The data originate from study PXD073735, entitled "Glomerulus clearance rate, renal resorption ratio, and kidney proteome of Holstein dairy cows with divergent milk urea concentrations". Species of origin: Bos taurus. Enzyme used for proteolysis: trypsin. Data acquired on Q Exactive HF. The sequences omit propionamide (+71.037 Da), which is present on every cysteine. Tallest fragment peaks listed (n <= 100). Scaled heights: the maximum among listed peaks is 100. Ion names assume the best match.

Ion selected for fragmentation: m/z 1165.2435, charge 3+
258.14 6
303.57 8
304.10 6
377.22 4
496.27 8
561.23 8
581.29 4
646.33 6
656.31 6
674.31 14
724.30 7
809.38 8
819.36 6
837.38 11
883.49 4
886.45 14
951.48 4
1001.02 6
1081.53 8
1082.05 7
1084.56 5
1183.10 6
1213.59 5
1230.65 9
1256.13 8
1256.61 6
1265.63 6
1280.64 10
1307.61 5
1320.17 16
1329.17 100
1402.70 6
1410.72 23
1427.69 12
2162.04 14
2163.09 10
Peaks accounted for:
1230.65	y10
2162.04	y19
1081.53	y19++
1280.64	y23++
1329.17	y24++
1410.72	y25++
304.10	b3
561.23	b6
674.31	b7
837.38	b8
1427.69	b27++
1320.17	y24-H2O++
656.31	b7-H2O
819.36	b8-H2O
1213.59	b12-H2O
809.38	a8
258.14	internal-LSG
496.27	internal-PPVTT
Peptide call: GMDLSGIYPPVTTPFTATAEVDYGKLEENLHK - probable, 90%
Monoisotopic mass: 3492.7123 Da
Cleavages seen: 8 of 31
Neutral mass: 3492.709 Da